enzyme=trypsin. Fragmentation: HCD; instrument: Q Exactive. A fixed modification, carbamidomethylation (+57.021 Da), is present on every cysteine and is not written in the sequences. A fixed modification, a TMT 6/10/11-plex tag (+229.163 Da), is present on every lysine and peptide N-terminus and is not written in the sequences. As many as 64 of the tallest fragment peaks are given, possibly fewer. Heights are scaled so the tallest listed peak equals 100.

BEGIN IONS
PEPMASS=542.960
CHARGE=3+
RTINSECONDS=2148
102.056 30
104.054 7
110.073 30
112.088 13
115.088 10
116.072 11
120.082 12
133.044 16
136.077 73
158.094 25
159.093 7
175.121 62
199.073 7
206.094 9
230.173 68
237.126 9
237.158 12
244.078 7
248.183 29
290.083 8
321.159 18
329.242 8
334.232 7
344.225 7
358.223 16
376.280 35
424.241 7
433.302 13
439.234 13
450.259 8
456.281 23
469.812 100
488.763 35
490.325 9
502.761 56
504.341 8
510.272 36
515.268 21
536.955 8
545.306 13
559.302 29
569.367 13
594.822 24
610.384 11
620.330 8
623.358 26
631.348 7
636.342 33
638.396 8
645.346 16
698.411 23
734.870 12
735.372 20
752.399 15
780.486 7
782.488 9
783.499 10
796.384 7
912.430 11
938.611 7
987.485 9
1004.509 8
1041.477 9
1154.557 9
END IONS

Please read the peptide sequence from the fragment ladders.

Precursor m/z 542.960, charge 3+, neutral mass 1625.858 Da.

From a start of water plus a proton (19.018), the y ions read from the C-terminal end:
y1 175.121: +156.103 = R
y3 439.234: +264.113 = a mass that would fit T + Y
y4 510.272: +71.038 = A
y5 623.358: +113.086 = L/I
y6 752.399: +129.041 = E
y7 912.430: +160.031 = C(+57.02)
y8 1041.477: +129.047 = E
y9 1154.557: +113.080 = L/I
Last y -> MH+ (whole peptide): 472.31 = a mass that would fit R + S, after taking off the terminal +229.16

These steps get as far as [gap 472.31]LECELA[gap 264.113]R, leaving the gaps open. Mass does not tell L from I, so L stands for either.

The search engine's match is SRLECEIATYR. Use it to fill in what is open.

The gap of 472.31 is (tmt)-SR, calculated 472.296.
The gap of 264.113 is TY, calculated 264.111.
Its calculated mass is 1625.840 Da, and the precursor gives 1625.858.

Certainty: 0.99
Annotation: 102.056: imm(E); 112.088: imm(R-17); 133.044: imm(C(cam)); 136.077: imm(Y); 158.094: y1-17; 175.121: y1; 230.173: tag ion; 237.158: b2^2; 290.083: int(EC); 321.159: y2-17; 358.223: b4^2; 439.234: y3; 456.281: b2-17; 502.761: b6^2; 510.272: y4; 536.955: parent-18^3; 559.302: b7^2; 569.367: b3-17; 594.822: b8^2; 623.358: y5; 636.342: b9-18^2; 645.346: b9^2; 698.411: b4-17; 735.372: y6-17; 752.399: y6; 912.430: y7; 987.485: b6-17; 1004.509: b6; 1041.477: y8; 1154.557: y9